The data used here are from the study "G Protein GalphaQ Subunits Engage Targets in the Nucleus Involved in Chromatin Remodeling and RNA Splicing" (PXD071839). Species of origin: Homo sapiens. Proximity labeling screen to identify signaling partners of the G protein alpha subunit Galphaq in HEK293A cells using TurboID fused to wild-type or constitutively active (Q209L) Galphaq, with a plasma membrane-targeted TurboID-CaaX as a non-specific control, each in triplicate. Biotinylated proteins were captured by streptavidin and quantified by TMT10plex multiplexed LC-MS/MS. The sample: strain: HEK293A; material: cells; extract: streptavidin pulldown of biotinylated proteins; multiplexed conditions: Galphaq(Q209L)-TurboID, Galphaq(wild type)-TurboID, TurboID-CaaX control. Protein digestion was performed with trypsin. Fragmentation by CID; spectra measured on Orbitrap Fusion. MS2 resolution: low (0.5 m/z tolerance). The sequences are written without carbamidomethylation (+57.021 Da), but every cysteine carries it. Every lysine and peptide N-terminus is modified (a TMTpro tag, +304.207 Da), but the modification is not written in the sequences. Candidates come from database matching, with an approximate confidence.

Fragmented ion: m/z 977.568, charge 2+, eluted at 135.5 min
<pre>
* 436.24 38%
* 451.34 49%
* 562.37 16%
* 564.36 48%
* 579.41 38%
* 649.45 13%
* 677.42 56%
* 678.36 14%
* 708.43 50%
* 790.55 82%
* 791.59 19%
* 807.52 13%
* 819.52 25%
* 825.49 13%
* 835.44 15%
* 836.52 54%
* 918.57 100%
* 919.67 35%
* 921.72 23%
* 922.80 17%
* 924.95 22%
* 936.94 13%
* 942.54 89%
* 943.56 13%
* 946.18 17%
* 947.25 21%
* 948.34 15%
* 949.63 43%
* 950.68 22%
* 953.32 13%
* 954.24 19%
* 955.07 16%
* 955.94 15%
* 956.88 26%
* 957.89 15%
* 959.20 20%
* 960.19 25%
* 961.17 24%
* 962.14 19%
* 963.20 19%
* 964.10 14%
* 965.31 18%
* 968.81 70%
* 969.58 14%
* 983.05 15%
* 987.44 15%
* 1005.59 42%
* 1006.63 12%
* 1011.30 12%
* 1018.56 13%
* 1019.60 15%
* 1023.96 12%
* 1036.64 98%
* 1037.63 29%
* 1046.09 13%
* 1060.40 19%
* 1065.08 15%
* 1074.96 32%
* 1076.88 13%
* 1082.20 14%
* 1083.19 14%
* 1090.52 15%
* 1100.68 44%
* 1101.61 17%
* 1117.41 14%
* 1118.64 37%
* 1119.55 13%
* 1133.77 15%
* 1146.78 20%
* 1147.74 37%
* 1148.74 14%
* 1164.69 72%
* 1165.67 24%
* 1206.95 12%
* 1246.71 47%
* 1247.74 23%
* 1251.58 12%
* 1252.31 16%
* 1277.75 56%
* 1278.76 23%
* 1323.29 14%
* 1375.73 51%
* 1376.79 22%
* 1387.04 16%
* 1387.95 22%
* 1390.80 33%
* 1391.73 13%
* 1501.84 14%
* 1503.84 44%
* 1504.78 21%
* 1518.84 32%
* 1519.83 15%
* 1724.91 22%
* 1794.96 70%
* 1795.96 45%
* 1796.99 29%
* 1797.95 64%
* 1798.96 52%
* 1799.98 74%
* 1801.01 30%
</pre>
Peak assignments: 436.24 is b1; 451.34 is y1; 562.37 is y2-NH3; 564.36 is b2; 579.41 is y2; 649.45 is a3; 677.42 is b3; 678.36 is b3 isotope; 708.43 is y3; 790.55 is b4; 791.59 is b4 isotope; 819.52 is y4-NH3; 836.52 is y4; 918.57 is b5; 919.67 is b5 isotope; 949.63 is y5; 950.68 is y5 isotope; 968.81 is precursor-H2O 2+; 1005.59 is b6; 1006.63 is b6 isotope; 1019.60 is y6-NH3; 1036.64 is y6; 1037.63 is y6 isotope; 1100.68 is b7-H2O; 1118.64 is b7; 1119.55 is b7 isotope; 1164.69 is y7; 1165.67 is y7 isotope; 1246.71 is b8; 1247.74 is b8 isotope; 1277.75 is y8; 1278.76 is y8 isotope; 1375.73 is b9; 1376.79 is b9 isotope; 1390.80 is y9; 1391.73 is y9 isotope; 1501.84 is y10-NH3; 1503.84 is b10; 1504.78 is b10 isotope; 1518.84 is y10; 1519.83 is y10 isotope
Suggested sequence: MQLLQSLQEQK, 99%
PTMs: only the fixed ones
Calculated monoisotopic mass: 1953.1214 Da
Share of listed intensity explained: 54%
Backbone bonds with an ion: 10 of 10
Protein: Thyroid receptor-interacting protein 11 (TRIP11, Q15643)
Location: 927-937
Observed mass: 1953.121 Da